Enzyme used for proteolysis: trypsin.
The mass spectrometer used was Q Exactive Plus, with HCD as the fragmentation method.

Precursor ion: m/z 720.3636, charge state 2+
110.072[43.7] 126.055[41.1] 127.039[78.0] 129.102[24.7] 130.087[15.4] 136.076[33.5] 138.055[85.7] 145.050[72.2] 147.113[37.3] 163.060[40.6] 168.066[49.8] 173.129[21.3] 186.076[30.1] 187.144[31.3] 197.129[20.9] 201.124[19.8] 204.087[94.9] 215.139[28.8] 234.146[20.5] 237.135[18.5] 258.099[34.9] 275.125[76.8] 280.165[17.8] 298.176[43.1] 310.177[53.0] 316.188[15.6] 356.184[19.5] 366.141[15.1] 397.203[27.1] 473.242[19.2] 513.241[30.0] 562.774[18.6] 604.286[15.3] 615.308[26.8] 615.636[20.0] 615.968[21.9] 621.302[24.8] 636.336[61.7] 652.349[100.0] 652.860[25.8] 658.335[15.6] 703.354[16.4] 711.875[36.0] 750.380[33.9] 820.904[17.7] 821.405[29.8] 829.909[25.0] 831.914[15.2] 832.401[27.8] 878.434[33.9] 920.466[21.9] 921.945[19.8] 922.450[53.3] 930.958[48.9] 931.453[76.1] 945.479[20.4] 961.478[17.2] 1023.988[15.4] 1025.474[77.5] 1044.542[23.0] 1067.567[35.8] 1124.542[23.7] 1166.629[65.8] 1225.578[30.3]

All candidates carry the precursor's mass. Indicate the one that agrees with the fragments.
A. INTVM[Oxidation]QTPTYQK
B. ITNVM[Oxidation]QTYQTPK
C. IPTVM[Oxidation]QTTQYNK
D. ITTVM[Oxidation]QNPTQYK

D fits best. In terms of matched b and y ions, the counts are 3 for A, 5 for B, 1 for C and 11 for D.

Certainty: 99%
Ions assigned:
147.113  y1
310.177  y2
636.336  y5
750.380  y6
878.434  y7
1025.474  y8
513.241  y8++
1124.542  y9
562.774  y9++
215.139  b2
316.188  b3
129.102  y1-H2O
130.087  y1-NH3
961.478  y8-CH4SO
197.129  b2-H2O
298.176  b3-H2O
187.144  a2
136.076  immonium Y